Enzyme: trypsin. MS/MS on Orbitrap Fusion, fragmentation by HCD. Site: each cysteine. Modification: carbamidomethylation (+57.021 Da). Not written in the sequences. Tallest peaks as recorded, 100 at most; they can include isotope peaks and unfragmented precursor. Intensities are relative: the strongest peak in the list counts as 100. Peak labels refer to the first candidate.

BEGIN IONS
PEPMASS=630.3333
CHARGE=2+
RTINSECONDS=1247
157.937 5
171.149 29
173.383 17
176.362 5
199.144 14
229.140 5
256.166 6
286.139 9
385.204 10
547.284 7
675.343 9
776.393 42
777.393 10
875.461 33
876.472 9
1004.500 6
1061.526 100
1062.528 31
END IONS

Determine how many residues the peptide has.
12 amino acid residues.

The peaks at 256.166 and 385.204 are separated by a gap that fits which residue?
The match is glutamate (E): gap 129.038, residue mass 129.043.

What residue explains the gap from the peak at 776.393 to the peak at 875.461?
The gap equals 99.068 and corresponds to valine (V), which has a residue mass of 99.068.

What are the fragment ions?
547.284: y5, 675.343: y6 +Q, 776.393: y7 +T, 875.461: y8 +V, 1004.500: y9 +E, 1061.526: y10 +G, 199.144: b2 +VV, 256.166: b3 +G, 385.204: b4 +E, 171.149: a2, 286.139: int(VGE), 777.393: y7 isotope, 1062.528: y10 isotope

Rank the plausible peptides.
VVGEVTQESVGR (prob. 99%)

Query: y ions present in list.
y5, y6, y7, y8, y9 and y10.

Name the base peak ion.
It is y10 at m/z 1061.526: the last 10 residues (GEVTQESVGR), charge 1+.

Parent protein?
GMP synthase [glutamine-hydrolyzing] (guaA, A0A0D8FXT2), residues 401 to 412.

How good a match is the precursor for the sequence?
+0.3 ppm, based on a calculated m/z of 630.3331.